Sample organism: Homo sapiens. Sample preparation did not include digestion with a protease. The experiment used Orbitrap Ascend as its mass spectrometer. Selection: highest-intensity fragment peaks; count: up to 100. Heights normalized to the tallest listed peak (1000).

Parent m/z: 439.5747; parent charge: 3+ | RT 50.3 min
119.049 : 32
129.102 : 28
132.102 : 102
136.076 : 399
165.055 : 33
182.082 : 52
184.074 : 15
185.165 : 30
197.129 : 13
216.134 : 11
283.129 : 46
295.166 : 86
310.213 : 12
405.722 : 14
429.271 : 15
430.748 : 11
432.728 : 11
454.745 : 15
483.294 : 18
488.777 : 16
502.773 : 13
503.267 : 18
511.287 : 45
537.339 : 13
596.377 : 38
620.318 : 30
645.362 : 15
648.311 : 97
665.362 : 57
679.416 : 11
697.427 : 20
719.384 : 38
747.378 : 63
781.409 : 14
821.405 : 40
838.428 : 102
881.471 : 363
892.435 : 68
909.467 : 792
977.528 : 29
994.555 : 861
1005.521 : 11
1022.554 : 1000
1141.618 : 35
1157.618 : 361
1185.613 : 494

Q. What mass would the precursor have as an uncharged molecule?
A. Subtract 1.00728 from the m/z and multiply the result by 3: 1315.702 Da.

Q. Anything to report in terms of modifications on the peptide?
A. Modifications to report: none.

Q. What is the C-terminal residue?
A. L/I = leucine or isoleucine.

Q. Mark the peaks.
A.
- 132.102: y1 +L
- 295.166: y2 +Y
- 781.409: b6
- 838.428: b7 +G
- 909.467: b8 +A
- 1022.554: b9 +I
- 1185.613: b10 +Y
- 821.405: b7-NH3
- 892.435: b8-NH3
- 1005.521: b9-NH3
- 502.773: b9-H2O++
- 503.267: b9-NH3++
- 881.471: a8
- 994.555: a9
- 1157.618: a10
- 136.076: immonium Y

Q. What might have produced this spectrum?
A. {"RPREQNGAIYL": "99%"}

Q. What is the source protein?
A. Major histocompatibility complex class I-related protein 1 (MR1, Q95460), residues 326 to 336.

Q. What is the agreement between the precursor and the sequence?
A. With a calculated m/z of 439.5738, the error comes to +2.0 ppm.

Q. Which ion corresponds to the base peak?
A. At m/z 1022.554 the ion is b9, which denotes the first 9 residues (RPREQNGAI), charge 1+.

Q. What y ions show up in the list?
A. y1 and y2.